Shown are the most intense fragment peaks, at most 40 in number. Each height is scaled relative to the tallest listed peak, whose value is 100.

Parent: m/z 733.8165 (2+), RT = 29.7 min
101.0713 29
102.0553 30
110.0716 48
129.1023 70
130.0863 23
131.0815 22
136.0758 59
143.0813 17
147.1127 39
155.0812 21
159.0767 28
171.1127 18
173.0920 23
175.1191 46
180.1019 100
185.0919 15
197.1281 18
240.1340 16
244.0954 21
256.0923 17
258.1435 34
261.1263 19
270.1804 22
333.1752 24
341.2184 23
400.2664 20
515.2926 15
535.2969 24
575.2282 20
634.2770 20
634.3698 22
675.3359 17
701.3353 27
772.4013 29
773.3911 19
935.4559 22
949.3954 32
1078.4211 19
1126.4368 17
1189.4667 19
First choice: IM[Oxidation]QENSNWDGEK (90%)
Mods: oxidation on M2 | Elemental formula: C60H91N17O24S | Theoretical neutral mass: 1465.6144 Da | Precursor mass error: +2.8 ppm | Matched intensity: 34% | Bond coverage: 6 of 11 | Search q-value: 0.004
Peak identities: 129.10 = y1-H2O+, 147.11 = y1+, 258.14 = y2-H2O+, 949.40 = y8+, 102.06 = E immonium, 101.07 = Q immonium, 333.18 = y3+, 130.09 = y1-NH3+, 634.28 = y5+, 261.13 = b2+, 1189.47 = y10-NH3+, 1078.42 = y9+, 197.13 = b2-CH4SO+

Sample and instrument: Sampled organism(s): Drosophila melanogaster. Peptides were generated by digestion with trypsin. MS2 spectra: HCD, acquired on Q Exactive.